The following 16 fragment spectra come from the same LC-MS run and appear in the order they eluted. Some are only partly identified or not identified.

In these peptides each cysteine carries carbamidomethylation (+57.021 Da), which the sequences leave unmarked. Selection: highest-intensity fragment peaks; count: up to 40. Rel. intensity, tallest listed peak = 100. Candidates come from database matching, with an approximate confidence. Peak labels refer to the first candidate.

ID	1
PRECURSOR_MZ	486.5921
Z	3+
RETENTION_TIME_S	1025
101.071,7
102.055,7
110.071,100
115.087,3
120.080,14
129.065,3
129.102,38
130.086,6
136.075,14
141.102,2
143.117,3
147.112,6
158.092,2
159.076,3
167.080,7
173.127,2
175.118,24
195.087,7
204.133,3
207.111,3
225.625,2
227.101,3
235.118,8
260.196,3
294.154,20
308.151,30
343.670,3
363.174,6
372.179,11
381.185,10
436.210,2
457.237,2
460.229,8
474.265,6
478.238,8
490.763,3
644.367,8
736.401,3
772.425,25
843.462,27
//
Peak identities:
m/z 175.118: y1 +R
m/z 474.265: y4 +GLE
m/z 644.367: y6 +GI
m/z 772.425: y8 +GA
m/z 843.462: y9 +A
m/z 490.763: y10^2 +H
m/z 195.087: b2 +HG
m/z 294.154: b3 +V
m/z 381.185: b4 +S
m/z 478.238: b5 +P
m/z 308.151: b6^2 +H
m/z 343.670: b7^2 +A
m/z 372.179: b8^2 +G
m/z 436.210: b10^2 +AG
m/z 158.092: y1-17
m/z 457.237: y4-17
m/z 363.174: b4-18
m/z 460.229: b5-18
m/z 101.071: int AG-28
m/z 129.065: int AG
m/z 235.118: int PH
m/z 102.055: E immonium
m/z 110.071: H immonium
Call: HGVSPHAGAGIGLER
Match probability: 99%
Alternatives: none in contention
PTMs: none

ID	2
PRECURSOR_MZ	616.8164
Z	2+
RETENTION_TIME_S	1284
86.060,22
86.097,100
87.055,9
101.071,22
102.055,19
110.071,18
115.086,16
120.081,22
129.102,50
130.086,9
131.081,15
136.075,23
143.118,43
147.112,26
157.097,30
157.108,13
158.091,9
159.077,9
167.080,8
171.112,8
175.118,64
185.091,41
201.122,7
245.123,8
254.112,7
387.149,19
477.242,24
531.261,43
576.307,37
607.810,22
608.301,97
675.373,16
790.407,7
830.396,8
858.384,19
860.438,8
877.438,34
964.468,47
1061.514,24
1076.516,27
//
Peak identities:
m/z 175.118: y1 +R
m/z 860.438: y7
m/z 1076.516: y9 +SE
m/z 858.384: b7
m/z 157.108: y1-18
m/z 158.091: y1-17
m/z 245.123: y2-17
m/z 477.242: b8-18^2
m/z 830.396: a7
m/z 607.810: precursor-18^2
m/z 608.301: precursor-17^2
m/z 86.097: L/I immonium
m/z 87.055: N immonium
m/z 102.055: E immonium
Call: RSELENELSR
Match probability: 90%
Alternatives: none in contention
PTMs: none

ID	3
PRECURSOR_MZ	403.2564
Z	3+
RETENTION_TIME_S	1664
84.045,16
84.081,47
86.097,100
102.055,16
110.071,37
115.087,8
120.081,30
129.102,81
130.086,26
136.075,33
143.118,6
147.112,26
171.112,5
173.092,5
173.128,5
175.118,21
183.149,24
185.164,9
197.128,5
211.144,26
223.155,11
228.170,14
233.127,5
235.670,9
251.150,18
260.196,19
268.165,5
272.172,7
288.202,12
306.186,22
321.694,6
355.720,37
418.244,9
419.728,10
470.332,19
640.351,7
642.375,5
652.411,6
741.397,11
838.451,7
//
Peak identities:
m/z 147.112: y1 +K
m/z 260.196: y2 +I
m/z 470.332: y4 +PI
m/z 235.670: y4^2
m/z 251.150: b2 +HL
m/z 418.244: b7^2
m/z 129.102: y1-18
m/z 130.086: y1-17
m/z 223.155: a2
m/z 183.149: int PI-28
m/z 197.128: int VP
m/z 211.144: int PI
m/z 84.081: K-17 immonium
m/z 86.097: L/I immonium
m/z 110.071: H immonium
m/z 136.075: Y immonium
Call: HLKPYVPIIK
Match probability: 99%
Alternatives: none in contention
PTMs: none

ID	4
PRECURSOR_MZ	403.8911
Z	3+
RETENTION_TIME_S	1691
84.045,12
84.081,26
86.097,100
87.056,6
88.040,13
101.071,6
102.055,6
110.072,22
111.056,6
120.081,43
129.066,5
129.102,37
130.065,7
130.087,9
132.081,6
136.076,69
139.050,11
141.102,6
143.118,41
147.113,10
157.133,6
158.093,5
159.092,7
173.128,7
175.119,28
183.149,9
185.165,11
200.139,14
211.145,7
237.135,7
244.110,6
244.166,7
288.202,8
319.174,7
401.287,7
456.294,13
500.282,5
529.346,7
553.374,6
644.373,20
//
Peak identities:
m/z 175.119: y1 +R
m/z 288.202: y2 +L
m/z 158.093: y1-17
m/z 185.165: a2
m/z 84.045: E-18 immonium
m/z 86.097: L/I immonium
m/z 88.040: D immonium
m/z 102.055: E immonium
m/z 110.072: H immonium
Call: LVGGLTEDHLR
Match probability: 55%
Alternatives: none in contention

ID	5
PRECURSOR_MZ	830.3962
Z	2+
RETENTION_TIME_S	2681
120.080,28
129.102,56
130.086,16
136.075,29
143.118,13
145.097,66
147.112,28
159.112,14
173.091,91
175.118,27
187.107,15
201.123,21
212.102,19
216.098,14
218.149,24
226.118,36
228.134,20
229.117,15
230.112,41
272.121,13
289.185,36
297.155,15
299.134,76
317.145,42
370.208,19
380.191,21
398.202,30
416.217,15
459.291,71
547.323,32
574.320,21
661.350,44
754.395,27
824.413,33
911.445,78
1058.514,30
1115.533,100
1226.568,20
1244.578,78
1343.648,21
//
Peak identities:
m/z 175.118: y1 +R
m/z 754.395: y7
m/z 120.080: F immonium
Call: NGDSANSFIHQVASGR
Match probability: 60%
Alternatives: none in contention

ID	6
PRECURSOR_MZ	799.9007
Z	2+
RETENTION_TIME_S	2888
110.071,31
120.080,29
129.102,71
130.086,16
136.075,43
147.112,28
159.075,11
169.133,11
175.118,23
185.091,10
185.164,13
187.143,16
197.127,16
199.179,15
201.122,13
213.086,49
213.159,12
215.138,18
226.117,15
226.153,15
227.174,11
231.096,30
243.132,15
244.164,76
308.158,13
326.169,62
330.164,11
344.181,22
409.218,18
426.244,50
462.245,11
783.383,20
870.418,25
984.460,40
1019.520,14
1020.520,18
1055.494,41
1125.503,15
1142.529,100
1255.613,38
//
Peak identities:
m/z 175.118: y1 +R
m/z 426.244: y4 +PGP
m/z 783.383: y7 +GNW
m/z 870.418: y8 +S
m/z 984.460: y9 +N
m/z 1055.494: y10 +A
m/z 1142.529: y11 +S
m/z 1255.613: y12 +L
m/z 231.096: b2 +ET
m/z 344.181: b3 +I
m/z 409.218: y4-17
m/z 1125.503: y11-17
m/z 213.086: b2-18
m/z 326.169: b3-18
m/z 159.075: int SA
m/z 187.143: int TI-28
m/z 197.127: int TI-18
m/z 199.179: int IL-28
m/z 201.122: int LS
m/z 215.138: int TI
m/z 227.174: int IL
Call: ETILSANSGNWPGPR
Match probability: 99%
Alternatives: none in contention
PTMs: none

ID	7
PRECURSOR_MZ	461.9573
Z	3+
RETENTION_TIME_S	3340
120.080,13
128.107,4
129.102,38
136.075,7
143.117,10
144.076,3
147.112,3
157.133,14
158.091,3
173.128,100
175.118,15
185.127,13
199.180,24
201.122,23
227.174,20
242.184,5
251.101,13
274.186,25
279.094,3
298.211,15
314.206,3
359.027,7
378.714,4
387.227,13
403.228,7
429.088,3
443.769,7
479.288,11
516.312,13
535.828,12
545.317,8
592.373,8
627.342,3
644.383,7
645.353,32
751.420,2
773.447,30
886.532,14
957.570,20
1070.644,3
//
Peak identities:
m/z 175.118: y1 +R
m/z 274.186: y2 +V
m/z 403.228: y3 +E
m/z 516.312: y4 +I
m/z 645.353: y5 +E
m/z 773.447: y6 +K
m/z 387.227: y6^2
m/z 886.532: y7 +L
m/z 443.769: y7^2
m/z 957.570: y8 +A
m/z 479.288: y8^2
m/z 1070.644: y9 +L
m/z 535.828: y9^2
m/z 592.373: y10^2 +I
m/z 201.122: b2 +SL
m/z 314.206: b3 +I
m/z 158.091: y1-17
m/z 627.342: y5-18
m/z 378.714: y6-17^2
m/z 173.128: a2
m/z 157.133: int LA-28
m/z 185.127: int LA
m/z 199.180: int LI-28
m/z 227.174: int LI
m/z 242.184: int LK
m/z 298.211: int ILA
Call: SLILALKEIEVR
Match probability: 99%
Alternatives: none in contention
PTMs: none

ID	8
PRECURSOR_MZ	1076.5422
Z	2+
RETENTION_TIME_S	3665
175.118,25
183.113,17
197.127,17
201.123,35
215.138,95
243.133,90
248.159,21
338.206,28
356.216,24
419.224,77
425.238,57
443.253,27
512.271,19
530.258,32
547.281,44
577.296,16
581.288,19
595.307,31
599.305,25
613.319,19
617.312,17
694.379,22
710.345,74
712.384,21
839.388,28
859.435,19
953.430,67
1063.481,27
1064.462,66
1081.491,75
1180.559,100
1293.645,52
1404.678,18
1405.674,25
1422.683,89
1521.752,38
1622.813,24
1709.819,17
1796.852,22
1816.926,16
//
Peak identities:
m/z 248.159: y2 +TK
m/z 419.224: y4 +GN
m/z 547.281: y5 +Q
m/z 710.345: y6 +Y
m/z 839.388: y7 +E
m/z 953.430: y8 +N
m/z 1081.491: y9 +Q
m/z 1180.559: y10 +V
m/z 1293.645: y11 +L
m/z 1422.683: y12 +E
m/z 1521.752: y13 +V
m/z 1622.813: y14 +T
m/z 1709.819: y15 +S
m/z 1796.852: y16 +S
m/z 243.133: b2 +EI
m/z 356.216: b3 +L
m/z 443.253: b4 +S
m/z 859.435: b8
m/z 530.258: y5-17
m/z 1063.481: y9-18
m/z 1064.462: y9-17
m/z 1404.678: y12-18
m/z 1405.674: y12-17
m/z 338.206: b3-18
m/z 425.238: b4-18
m/z 512.271: b5-18
m/z 613.319: b6-18
m/z 712.384: b7-18
m/z 215.138: a2
m/z 183.113: int LS-18
m/z 201.123: int LS
Call: EILSSTVELVQNEYQGNTK
Match probability: 99%
Alternatives: none in contention
PTMs: none

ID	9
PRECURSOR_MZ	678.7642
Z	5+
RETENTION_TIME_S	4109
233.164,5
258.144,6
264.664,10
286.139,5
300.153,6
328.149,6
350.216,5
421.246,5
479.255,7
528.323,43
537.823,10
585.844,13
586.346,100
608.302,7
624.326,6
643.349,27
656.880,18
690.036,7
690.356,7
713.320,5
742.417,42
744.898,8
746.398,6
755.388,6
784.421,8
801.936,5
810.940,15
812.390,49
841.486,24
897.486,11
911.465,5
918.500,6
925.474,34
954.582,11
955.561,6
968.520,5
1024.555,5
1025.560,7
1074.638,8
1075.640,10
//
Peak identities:
m/z 528.323: y5
m/z 264.664: y5^2
m/z 643.349: y6 +D
m/z 742.417: y7 +V
m/z 841.486: y8 +V
m/z 421.246: y8^2
m/z 810.940: y16^2
m/z 968.520: y19^2 +TTI
m/z 746.398: y22^3 +GLM
m/z 350.216: b3 +VLH
m/z 479.255: b4 +E
m/z 608.302: b5 +E
m/z 812.390: b7 +FG
m/z 925.474: b8 +I
m/z 801.936: y16-18^2
m/z 286.139: int VEG
m/z 300.153: int EGL
Call: VLHEEFGIVEGLMTTIHAGTATQLVVDGPAKR
Match probability: 90%
Alternatives: none in contention
PTMs: none

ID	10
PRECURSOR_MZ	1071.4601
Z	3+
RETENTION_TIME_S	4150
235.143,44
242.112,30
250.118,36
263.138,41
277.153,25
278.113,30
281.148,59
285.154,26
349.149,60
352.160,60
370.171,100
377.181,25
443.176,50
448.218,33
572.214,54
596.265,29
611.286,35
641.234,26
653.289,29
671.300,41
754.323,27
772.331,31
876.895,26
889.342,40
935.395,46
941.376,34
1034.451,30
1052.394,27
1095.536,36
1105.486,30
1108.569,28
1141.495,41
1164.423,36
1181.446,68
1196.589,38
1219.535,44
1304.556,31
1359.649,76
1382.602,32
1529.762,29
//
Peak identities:
m/z 281.148: y2 +VY
m/z 889.342: b9
m/z 1052.394: b10 +Y
m/z 1181.446: b11 +E
m/z 263.138: y2-18
m/z 1164.423: b11-17
Call: ANSAACQGEYEPGSQPSEEESLYVANYVY
Match probability: 60%
Alternatives: none in contention

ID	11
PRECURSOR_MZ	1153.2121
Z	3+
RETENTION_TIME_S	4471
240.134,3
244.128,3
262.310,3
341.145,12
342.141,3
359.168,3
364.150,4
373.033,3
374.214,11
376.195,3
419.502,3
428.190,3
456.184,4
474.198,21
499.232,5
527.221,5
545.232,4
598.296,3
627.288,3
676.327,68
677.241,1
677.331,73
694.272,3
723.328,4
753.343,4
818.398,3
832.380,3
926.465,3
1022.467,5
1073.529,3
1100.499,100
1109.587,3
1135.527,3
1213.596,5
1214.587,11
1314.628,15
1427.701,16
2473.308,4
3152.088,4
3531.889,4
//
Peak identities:
m/z 374.214: y3 +AQR
m/z 753.343: y6 +YTD
m/z 1100.499: y9 +PSY
m/z 1213.596: y10 +I
m/z 1314.628: y11 +T
m/z 1427.701: y12 +L
m/z 1073.529: b10
m/z 598.296: y10-18^2
m/z 926.465: b9-18
m/z 341.145: int PQD
m/z 527.221: int PQDW
Call: IAQETNTSVEANM[Oxidation]PQDWVLTIPSYYTDAQR
Match probability: 60%
Alternatives: none in contention

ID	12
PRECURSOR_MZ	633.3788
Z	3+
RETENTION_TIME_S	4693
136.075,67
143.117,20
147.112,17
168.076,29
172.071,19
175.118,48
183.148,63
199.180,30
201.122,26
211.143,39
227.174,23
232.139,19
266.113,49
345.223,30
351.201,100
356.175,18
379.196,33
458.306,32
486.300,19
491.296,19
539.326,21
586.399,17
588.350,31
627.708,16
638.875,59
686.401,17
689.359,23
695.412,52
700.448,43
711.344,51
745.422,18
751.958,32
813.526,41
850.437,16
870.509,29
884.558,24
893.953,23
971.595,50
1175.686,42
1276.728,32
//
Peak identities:
m/z 175.118: y1 +R
m/z 232.139: y2 +G
m/z 345.223: y3 +L
m/z 458.306: y4 +L
m/z 586.399: y5 +K
m/z 700.448: y6 +N
m/z 813.526: y7 +L
m/z 884.558: y8 +A
m/z 971.595: y9 +S
m/z 486.300: y9^2
m/z 1175.686: y11 +GF
m/z 588.350: y11^2
m/z 1276.728: y12 +T
m/z 638.875: y12^2
m/z 695.412: y13^2 +L
m/z 751.958: y14^2 +I
m/z 686.401: y13-18^2
m/z 168.076: b2-18
m/z 266.113: b3-17
m/z 379.196: b4-17
m/z 491.296: b5-18
m/z 627.708: precursor-17^3
m/z 183.148: int PI-28
m/z 199.180: int II-28
m/z 211.143: int PI
m/z 227.174: int II
Call: QGPIILTGFSALNKLLGR
Match probability: 99%
Alternatives: none in contention
PTMs: none

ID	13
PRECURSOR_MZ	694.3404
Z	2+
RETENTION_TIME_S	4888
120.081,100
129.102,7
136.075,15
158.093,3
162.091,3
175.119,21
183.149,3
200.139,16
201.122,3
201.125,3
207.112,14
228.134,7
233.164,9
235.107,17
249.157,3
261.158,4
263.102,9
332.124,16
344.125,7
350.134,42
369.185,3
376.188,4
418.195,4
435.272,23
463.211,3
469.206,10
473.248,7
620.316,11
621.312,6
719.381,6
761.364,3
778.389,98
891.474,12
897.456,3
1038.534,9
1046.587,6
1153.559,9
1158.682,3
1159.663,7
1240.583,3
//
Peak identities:
m/z 175.119: y1 +R
m/z 435.272: y3 +FL
m/z 778.389: y6 +PMD
m/z 891.474: y7 +L
m/z 1038.534: y8 +F
m/z 1153.559: y9 +D
m/z 1240.583: y10 +S
m/z 235.107: b2 +FS
m/z 350.134: b3 +D
m/z 158.093: y1-17
m/z 761.364: y6-17
m/z 332.124: b3-18
m/z 207.112: a2
m/z 233.164: int FL-28
m/z 261.158: int FL
m/z 263.102: int DF
m/z 344.125: int PMD
m/z 376.188: int DFL
m/z 120.081: F immonium
Call: FSDFLPMDFLR
Match probability: 99%
Alternatives: none in contention
PTMs: none

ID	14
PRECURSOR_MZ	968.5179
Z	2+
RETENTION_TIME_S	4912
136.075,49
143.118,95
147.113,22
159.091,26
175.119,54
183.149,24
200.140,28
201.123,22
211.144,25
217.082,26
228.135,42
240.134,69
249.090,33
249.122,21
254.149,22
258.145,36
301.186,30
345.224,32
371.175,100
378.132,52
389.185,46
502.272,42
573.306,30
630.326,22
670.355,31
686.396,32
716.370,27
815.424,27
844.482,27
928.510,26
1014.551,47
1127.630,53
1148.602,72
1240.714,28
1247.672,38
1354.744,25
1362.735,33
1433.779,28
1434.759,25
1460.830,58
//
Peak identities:
m/z 200.140: b2 +KA
m/z 1014.551: b10
m/z 1127.630: b11 +I
m/z 1240.714: b12 +I
Call: KAIVTLSEGDIINLFTDS
Match probability: 90%
Alternatives: none in contention
PTMs: none

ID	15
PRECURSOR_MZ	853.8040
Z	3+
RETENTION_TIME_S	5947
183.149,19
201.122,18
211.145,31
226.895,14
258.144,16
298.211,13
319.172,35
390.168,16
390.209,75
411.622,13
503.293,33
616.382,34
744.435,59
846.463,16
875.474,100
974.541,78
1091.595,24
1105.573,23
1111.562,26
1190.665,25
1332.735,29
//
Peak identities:
m/z 319.172: y3 +GSR
m/z 390.209: y4 +A
m/z 503.293: y5 +L
m/z 616.382: y6 +L
m/z 744.435: y7 +Q
m/z 875.474: y8 +M
m/z 974.541: y9 +V
m/z 1332.735: y13
m/z 183.149: int PI-28
m/z 201.122: int IS
m/z 211.145: int PI
m/z 258.144: int GIS
m/z 298.211: int LLA
m/z 390.168: int LM[Oxidation]E
Call: GTLM[Oxidation]ELGISPIVTSGLVMQLLAGSR
Match probability: 90%
Alternatives: none in contention
PTMs: oxidation on M4

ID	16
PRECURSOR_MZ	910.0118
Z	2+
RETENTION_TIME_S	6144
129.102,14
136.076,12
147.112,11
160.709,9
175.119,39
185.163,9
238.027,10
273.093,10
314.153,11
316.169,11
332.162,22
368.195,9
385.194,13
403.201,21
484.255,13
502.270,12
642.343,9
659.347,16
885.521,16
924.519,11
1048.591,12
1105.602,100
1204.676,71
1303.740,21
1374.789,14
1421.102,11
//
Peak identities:
m/z 175.119: y1 +R
m/z 659.347: y6
m/z 885.521: y8 +LI
m/z 1048.591: y9 +Y
m/z 1105.602: y10 +G
m/z 1204.676: y11 +V
m/z 1303.740: y12 +V
m/z 1374.789: y13 +A
m/z 332.162: b3 +ISM
m/z 314.153: b3-18
m/z 316.169: int MLA
m/z 403.201: int SMLA
m/z 136.076: Y immonium
Call: ISMLAVVGYLIQEAGVR
Match probability: 99%
Alternatives: none in contention
PTMs: none

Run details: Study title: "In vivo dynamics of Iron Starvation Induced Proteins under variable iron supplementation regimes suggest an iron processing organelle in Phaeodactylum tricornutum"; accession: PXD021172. The sample was taken from Phaeodactylum tricornutum. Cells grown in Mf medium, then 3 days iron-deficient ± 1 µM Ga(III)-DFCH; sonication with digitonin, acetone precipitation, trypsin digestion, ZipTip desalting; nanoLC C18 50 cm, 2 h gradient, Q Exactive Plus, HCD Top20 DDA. Sample details: material: cells. The digest was prepared with trypsin. Mass spectrometer used: Q Exactive Plus.